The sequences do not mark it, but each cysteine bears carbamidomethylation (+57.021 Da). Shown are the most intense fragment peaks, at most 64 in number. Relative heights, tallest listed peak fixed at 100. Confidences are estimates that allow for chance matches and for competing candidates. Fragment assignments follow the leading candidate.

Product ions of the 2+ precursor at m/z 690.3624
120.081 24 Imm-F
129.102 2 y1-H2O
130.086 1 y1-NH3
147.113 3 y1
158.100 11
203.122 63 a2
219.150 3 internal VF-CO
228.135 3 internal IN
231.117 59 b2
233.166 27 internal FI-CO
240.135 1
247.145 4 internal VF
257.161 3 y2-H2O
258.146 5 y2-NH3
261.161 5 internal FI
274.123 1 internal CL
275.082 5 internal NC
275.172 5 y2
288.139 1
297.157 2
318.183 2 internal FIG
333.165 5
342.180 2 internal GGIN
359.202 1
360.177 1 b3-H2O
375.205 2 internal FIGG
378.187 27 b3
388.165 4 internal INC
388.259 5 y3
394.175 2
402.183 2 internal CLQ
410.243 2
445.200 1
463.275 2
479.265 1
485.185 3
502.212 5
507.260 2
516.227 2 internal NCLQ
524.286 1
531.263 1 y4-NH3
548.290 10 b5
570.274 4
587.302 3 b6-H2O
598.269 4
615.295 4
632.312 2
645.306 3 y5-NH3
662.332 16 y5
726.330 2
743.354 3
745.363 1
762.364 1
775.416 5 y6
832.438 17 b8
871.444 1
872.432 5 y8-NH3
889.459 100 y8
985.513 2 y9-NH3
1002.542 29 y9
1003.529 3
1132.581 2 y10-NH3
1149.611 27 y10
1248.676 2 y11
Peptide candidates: {"MVFIGGINCLQK": "99%"}
PTMs: only the fixed ones
Formula: C61H102N16O16S2
Theoretical neutral mass: 1378.7101 Da
Mass error: +0.1 ppm
Bond coverage: 11 of 11
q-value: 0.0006
Stretches of unproven order: none

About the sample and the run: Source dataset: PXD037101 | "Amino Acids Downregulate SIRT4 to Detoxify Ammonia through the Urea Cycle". The sample was prepared from Mus musculus. Recorded for this sample: material: liver; extract: carbamyl-lysine peptide immunoenrichment. Proteins were subjected to digestion with trypsin. Mass spectrometer Orbitrap Fusion Lumos, fragmentation HCD.